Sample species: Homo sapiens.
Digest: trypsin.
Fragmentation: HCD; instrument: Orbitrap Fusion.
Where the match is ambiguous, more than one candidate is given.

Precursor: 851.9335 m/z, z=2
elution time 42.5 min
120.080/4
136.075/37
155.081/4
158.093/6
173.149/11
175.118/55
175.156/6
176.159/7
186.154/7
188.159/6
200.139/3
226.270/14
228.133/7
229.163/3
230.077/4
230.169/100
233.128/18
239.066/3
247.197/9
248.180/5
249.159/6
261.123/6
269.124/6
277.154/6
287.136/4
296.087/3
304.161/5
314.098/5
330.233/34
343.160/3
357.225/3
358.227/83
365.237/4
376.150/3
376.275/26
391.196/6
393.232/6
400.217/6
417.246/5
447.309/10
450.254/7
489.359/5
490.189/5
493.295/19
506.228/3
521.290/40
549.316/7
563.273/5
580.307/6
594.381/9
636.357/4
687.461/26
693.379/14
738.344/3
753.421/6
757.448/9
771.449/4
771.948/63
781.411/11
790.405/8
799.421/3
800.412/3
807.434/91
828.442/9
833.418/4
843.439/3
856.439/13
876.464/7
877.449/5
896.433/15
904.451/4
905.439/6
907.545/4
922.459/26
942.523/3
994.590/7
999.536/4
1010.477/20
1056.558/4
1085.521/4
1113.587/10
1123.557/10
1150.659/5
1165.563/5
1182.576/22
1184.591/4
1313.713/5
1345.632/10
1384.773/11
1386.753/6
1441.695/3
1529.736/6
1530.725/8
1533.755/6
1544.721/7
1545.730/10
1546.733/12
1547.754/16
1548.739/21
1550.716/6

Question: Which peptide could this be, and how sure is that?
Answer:
#1 (+229.16)-QYPYN(+0.98)NLYLER (confidence 99%)

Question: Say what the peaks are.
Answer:
| m/z | ion |
|---|---|
| 175.118 | y1 |
| 304.161 | y2 |
| 417.246 | y3 |
| 580.307 | y4 |
| 807.434 | y6 |
| 922.459 | y7 |
| 1085.521 | y8 |
| 1182.576 | y9 |
| 1345.632 | y10 |
| 358.227 | b1 |
| 521.290 | b2 |
| 781.411 | b4 |
| 896.433 | b5 |
| 1010.477 | b6 |
| 1123.557 | b7 |
| 158.093 | y1-17 |
| 287.136 | y2-17 |
| 400.217 | y3-17 |
| 790.405 | y6-17 |
| 904.451 | y7-18 |
| 905.439 | y7-17 |
| 330.233 | a1 |
| 493.295 | a2 |
| 200.139 | internal NL-28 |
| 228.133 | internal NL |
| 230.077 | internal N(+0.98)N |
| 233.128 | internal YP-28 |
| 249.159 | internal LY-28 |
| 261.123 | internal YP |
| 277.154 | internal LY |
| 343.160 | internal N(+0.98)NL |
| 376.150 | internal PYN(+0.98) |
| 391.196 | internal NLY |
| 490.189 | internal PYN(+0.98)N |
| 136.075 | imm(Y) |
| 230.169 | whole tag |

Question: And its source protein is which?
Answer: NADH dehydrogenase [ubiquinone] 1 beta subcomplex subunit 8, mitochondrial (NDUFB8, O95169), residues 160 to 170.